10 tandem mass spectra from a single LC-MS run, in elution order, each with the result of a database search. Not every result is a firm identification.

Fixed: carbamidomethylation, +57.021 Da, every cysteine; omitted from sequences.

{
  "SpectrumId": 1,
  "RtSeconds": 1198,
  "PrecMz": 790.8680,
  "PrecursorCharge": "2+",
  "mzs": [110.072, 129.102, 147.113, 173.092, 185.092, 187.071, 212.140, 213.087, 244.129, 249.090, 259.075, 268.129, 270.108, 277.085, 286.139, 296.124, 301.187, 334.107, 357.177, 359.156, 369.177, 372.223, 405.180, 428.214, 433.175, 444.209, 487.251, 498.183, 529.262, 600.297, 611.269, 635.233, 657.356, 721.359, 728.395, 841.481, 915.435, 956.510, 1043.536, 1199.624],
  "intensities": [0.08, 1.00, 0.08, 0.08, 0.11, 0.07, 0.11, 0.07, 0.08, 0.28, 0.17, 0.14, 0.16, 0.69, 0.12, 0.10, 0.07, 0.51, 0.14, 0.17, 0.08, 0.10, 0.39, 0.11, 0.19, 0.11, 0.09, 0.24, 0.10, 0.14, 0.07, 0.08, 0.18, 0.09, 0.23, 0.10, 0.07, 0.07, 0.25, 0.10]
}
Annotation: no assignments
Candidate peptides: no reliable match
Neutral mass: 1579.721 Da

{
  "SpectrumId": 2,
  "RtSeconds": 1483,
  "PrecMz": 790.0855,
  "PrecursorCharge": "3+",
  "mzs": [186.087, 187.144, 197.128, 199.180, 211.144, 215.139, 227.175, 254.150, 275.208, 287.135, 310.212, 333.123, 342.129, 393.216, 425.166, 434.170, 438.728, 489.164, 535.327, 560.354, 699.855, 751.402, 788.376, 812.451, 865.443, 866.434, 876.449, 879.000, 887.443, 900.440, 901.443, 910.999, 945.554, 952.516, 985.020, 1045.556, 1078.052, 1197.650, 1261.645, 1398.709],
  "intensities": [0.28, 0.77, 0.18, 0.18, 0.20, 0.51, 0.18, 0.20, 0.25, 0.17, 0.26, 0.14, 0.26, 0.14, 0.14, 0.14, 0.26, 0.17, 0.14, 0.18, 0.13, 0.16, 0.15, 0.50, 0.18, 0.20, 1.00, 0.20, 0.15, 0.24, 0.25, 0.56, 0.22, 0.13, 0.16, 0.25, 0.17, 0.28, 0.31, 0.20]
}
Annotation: no assignments
Candidate peptides: unidentified
Neutral mass: 2367.235 Da

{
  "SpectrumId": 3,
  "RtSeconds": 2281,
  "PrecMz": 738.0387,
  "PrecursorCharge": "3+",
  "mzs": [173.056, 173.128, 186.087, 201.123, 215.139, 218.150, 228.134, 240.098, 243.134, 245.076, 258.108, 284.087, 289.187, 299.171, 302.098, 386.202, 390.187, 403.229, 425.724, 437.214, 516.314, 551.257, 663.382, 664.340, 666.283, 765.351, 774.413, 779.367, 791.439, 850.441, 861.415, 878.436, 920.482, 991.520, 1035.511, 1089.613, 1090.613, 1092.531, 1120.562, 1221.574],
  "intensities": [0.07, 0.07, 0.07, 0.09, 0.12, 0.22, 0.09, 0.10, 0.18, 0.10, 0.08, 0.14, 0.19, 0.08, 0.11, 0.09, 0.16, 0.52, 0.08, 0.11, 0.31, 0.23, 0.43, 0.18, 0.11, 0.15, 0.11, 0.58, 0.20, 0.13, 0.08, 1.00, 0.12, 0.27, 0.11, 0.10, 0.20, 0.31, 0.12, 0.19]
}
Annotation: no assignments
Candidate peptides: no peptide assigned
Neutral mass: 2211.094 Da

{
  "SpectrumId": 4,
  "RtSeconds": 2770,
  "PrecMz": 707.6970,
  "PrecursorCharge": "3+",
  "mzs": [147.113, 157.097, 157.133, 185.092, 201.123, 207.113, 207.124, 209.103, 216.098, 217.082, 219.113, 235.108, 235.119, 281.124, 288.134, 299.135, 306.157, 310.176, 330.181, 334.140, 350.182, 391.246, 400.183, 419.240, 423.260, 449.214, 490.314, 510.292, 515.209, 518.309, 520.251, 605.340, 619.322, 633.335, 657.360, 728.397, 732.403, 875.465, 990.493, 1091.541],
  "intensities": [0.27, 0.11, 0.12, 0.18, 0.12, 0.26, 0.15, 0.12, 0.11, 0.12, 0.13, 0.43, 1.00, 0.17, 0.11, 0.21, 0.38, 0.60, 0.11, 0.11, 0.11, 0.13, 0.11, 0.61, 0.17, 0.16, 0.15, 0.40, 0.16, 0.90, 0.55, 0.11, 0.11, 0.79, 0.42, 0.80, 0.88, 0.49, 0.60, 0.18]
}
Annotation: no assignments
Candidate peptides: no peptide assigned
Neutral mass: 2120.069 Da

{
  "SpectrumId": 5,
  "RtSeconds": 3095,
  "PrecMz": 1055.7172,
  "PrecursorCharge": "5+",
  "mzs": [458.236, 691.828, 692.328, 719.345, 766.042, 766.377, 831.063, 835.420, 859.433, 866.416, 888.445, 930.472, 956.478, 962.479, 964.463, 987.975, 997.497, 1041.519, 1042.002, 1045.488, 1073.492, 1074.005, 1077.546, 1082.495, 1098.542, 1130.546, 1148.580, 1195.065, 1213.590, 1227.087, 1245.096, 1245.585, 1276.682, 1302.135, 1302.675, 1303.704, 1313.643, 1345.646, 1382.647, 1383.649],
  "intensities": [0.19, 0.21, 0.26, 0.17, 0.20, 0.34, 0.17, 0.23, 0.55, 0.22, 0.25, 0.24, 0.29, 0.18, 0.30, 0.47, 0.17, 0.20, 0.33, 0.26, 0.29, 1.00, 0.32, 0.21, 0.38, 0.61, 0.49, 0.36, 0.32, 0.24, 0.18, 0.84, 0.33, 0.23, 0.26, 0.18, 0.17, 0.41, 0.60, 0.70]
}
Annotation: no assignments
Candidate peptides: unidentified
Neutral mass: 5273.550 Da

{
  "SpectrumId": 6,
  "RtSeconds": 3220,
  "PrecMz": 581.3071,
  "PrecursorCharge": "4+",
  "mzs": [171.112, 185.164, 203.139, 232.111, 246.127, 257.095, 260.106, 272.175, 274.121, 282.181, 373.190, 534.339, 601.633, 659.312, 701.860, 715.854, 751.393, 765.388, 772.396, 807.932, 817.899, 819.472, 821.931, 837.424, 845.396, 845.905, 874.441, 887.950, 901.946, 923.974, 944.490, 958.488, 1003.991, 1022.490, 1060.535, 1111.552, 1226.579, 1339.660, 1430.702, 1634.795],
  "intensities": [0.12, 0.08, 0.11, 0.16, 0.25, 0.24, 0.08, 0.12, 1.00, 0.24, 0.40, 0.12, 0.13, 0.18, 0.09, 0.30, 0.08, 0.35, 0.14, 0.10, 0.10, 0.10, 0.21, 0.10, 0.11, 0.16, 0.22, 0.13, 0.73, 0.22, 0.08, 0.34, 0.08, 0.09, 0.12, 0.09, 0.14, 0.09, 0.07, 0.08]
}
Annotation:
ion	m/z
y2+	203.139
b2+	274.121
b3+	373.190
b14++	837.424
b15++	901.946
b15+++	601.633
b16++	958.488
b18++	1060.535
a2+	246.127
int(IG)	171.112
int(CV-CO)	232.111
int(CV)	260.106
Candidate peptides:
  LCVIGTHIDEHRLEELFGIA (good, 90%)
Mods: only the fixed ones
Calculated monoisotopic mass: 2321.1838 Da
Matched intensity: 47%
Backbone bonds with an ion: 6 of 19
Neutral mass: 2321.199 Da
Stretches of unproven order: L1-C2, I4-E14, F17-G18, I19-A20

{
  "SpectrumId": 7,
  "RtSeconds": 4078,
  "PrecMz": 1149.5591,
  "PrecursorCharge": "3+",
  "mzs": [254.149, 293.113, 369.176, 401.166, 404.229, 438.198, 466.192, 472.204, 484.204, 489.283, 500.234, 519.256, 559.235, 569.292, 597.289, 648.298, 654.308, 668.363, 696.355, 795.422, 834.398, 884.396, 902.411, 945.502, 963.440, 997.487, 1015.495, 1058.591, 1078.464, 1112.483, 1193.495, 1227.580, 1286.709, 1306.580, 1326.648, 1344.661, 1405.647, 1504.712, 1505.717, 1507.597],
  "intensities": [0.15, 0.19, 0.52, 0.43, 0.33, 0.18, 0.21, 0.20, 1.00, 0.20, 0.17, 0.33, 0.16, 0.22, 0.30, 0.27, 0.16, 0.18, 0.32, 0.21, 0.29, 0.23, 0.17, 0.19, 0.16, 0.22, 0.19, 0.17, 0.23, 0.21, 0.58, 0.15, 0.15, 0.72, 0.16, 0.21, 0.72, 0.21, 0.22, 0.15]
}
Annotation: no assignments
Candidate peptides: not identified
Neutral mass: 3445.655 Da

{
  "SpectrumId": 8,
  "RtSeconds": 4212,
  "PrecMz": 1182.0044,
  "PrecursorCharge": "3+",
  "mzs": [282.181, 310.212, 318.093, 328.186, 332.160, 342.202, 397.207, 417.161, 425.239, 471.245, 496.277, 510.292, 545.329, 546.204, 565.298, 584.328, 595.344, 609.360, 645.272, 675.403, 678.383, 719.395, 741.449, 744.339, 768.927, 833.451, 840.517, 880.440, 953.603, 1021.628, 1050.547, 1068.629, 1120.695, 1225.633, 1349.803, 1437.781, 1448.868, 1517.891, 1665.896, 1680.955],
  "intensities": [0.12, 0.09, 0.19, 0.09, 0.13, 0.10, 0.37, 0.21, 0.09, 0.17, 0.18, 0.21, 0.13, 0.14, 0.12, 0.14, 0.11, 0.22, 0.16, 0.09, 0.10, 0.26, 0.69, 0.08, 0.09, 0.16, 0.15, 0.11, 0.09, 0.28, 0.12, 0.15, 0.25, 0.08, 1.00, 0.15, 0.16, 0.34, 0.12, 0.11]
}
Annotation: no assignments
Candidate peptides: not identified
Neutral mass: 3542.991 Da

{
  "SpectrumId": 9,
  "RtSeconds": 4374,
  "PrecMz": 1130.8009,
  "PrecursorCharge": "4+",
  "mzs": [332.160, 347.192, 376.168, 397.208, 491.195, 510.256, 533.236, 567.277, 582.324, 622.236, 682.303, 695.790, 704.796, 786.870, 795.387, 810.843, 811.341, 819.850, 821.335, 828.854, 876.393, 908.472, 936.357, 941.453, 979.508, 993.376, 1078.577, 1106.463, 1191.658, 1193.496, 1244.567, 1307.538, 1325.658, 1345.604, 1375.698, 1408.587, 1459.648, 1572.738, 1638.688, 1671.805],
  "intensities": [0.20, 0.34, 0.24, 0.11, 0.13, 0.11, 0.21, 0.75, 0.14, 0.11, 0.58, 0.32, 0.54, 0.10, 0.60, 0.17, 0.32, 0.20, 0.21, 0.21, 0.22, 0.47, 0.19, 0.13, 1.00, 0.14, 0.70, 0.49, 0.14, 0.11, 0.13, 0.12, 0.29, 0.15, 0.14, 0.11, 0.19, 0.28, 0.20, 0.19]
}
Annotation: no assignments
Candidate peptides: unknown
Neutral mass: 4519.174 Da

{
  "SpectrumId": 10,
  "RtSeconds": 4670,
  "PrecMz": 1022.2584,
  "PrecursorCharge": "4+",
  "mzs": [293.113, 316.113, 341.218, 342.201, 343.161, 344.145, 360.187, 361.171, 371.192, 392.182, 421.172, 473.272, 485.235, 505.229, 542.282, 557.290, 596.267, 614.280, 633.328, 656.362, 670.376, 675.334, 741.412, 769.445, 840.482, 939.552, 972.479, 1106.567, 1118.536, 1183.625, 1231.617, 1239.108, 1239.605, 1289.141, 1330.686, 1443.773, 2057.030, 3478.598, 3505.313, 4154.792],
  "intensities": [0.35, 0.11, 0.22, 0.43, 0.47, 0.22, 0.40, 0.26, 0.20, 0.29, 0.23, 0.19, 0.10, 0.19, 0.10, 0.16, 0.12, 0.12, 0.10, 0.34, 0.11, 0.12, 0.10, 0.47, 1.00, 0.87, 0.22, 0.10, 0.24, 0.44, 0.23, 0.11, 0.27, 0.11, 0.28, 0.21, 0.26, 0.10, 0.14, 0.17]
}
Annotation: no assignments
Candidate peptides: not identified
Neutral mass: 4085.004 Da

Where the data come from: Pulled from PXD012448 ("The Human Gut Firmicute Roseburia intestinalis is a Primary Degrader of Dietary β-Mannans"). Taxon: Roseburia intestinalis L1-82. Experimental condition: strain: L1-82; genome: PRJNA30005; medium: YCFA with 0.5% glucose; time: mid-exponential phase. enzyme=trypsin. Setup: Q Exactive, HCD.